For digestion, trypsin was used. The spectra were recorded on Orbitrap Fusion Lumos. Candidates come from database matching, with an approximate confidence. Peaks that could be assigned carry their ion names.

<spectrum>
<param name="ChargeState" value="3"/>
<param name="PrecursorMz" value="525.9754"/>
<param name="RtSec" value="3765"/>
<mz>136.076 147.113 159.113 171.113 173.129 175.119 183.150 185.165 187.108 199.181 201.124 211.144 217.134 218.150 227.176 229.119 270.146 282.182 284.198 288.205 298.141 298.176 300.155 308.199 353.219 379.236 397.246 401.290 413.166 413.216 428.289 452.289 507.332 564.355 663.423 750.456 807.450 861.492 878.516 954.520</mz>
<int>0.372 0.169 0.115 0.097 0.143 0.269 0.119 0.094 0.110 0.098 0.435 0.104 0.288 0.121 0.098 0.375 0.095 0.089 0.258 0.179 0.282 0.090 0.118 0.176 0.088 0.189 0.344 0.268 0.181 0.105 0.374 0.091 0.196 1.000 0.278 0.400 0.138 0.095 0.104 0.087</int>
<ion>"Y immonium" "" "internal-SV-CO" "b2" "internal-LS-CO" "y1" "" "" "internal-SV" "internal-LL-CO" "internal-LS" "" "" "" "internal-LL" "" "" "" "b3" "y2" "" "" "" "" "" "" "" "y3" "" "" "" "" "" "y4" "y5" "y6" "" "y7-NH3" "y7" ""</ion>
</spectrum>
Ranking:
- LGLLSVDQSVYLLR [confident, 99%]
PTMs: none | Molecular formula: C72H122N18O21 | Intensity explained: 52% | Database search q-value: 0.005 | Measured neutral mass: 1574.904 Da